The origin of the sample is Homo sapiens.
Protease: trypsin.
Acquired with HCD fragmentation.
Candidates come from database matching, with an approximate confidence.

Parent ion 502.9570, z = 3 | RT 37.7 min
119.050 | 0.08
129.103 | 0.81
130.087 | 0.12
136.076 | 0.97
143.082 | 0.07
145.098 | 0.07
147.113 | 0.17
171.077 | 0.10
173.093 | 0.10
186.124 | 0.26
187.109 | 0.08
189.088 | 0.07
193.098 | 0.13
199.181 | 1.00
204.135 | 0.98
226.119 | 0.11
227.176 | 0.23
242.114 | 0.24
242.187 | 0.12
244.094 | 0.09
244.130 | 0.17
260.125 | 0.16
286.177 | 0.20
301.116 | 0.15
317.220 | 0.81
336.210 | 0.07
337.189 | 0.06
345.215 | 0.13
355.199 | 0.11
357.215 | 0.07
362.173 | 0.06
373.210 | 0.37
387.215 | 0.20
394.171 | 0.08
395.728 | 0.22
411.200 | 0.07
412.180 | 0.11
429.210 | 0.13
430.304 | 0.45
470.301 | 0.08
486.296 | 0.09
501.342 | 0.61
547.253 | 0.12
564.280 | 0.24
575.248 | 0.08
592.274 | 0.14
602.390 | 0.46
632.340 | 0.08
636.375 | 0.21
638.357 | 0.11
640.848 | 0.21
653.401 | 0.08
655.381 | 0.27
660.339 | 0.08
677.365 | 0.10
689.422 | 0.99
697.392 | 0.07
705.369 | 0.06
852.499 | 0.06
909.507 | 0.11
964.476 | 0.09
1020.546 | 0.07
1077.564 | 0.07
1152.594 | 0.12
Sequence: LLKDQGYSTALIGK, 99%
Modifications: none
Molecular formula: C68H115N17O21
Calculated mass: 1505.8453 Da
Error: +2.5 ppm
Intensity explained: 81%
Bonds covered: 13 of 13
Protein match: Steryl-sulfatase (STS, P08842)
Residues: 121-134
Organism: Homo sapiens
Order taken from the database: none
Assignments:
y1-H2O	129.10
y1-NH3	130.09
immonium Y	136.08
internal-TA-CO	145.10
y1	147.11
internal-ST-H2O	171.08
internal-TA	173.09
y2-H2O	186.12
y2-NH3	187.11
internal-ST	189.09
a2	199.18
y2	204.14
b2	227.18
internal-STA-H2O	242.11
internal-LK	242.19
internal-DQ	244.09
internal-KD	244.13
internal-STA	260.13
internal-TAL	286.18
internal-DQG	301.12
y3	317.22
y7-H2O 2+	336.21
y7 2+	345.22
internal-LKD	357.22
internal-STAL	373.21
internal-KDQG	429.21
y4	430.30
b4	470.30
y5	501.34
y6	602.39
y12-NH3 2+	632.34
b6-NH3	638.36
y12 2+	640.85
b6	655.38
y7	689.42
y13 2+	697.39
y9	909.51
y10-NH3	1020.55
b10	1077.56
y11	1152.59